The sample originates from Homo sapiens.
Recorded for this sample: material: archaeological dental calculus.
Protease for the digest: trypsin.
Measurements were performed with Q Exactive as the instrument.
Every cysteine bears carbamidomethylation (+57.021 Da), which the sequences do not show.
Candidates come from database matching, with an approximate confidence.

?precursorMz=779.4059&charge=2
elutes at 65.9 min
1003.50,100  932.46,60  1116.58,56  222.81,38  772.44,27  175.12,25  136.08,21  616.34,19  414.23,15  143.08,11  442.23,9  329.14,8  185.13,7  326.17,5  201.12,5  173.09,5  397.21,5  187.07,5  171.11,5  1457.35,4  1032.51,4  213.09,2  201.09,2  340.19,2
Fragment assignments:
175.12,y1+ +R
616.34,y6+
772.44,y8+ +GV
932.46,y9+ +C
1003.50,y10+ +A
1116.58,y11+ +L
143.08,b2+ +AA
329.14,b4+ +Q[Deamidated]G
442.23,b5+ +L
414.23,a5+
171.11,GL internal
173.09,AQ[Deamidated]-CO internal
185.13,LA internal
187.07,Q[Deamidated]G internal
201.09,AQ[Deamidated] internal
Match: AAQ[Deamidated]GLLACGVAQ[Deamidated]GALR
ID confidence: 98%
Calculated mass: 1556.7981 Da | Cleavages seen: 8 of 15 | From protein: Peptidoglycan recognition protein 1 (PGLYRP1, O75594) | Measured neutral mass: 1556.797 Da